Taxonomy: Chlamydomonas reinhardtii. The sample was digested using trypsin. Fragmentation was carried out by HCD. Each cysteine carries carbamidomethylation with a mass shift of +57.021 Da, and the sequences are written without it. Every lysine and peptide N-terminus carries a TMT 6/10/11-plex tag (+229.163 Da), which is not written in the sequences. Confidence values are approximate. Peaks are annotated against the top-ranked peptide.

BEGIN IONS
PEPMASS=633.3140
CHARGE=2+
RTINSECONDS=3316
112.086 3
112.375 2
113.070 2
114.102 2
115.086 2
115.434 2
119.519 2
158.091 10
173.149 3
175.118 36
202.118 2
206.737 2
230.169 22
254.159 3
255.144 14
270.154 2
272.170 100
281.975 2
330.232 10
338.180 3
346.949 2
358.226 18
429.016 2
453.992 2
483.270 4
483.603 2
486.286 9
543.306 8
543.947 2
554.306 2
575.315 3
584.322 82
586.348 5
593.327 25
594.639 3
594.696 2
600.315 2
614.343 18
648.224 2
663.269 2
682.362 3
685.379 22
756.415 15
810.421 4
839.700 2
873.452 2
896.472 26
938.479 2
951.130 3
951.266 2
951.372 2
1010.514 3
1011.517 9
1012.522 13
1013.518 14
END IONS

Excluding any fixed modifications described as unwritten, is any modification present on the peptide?
Yes, this peptide carries phosphorylation on T8.

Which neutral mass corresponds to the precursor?
The value is 1264.613 Da, the product of (m/z − 1.00728) and 2.

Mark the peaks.
175.118,y1 +R
272.170,y2 +P
358.226,b1 +Q
486.286,b2 +Q
543.306,b3 +G
614.343,b4 +A
685.379,b5 +A
756.415,b6 +A
158.091,y1-NH3
254.159,y2-H2O
255.144,y2-NH3
483.270,y5-H3PO4
554.306,y6-H3PO4
682.362,y8-H3PO4
810.421,y9-H3PO4
896.472,b8-H3PO4
330.232,a1
586.348,a4
584.322,p-H3PO4(2+)
112.086,Imm-R-NH3
230.169,cleaved tag

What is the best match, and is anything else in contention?
QQGAAAGT(ph)PR
Confidence: 0.99

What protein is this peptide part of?
Dynein heavy chain (CHLRE_01g021950v5, A0A2K3E6A9), residues 6395 to 6404.

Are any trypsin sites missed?
No site was missed.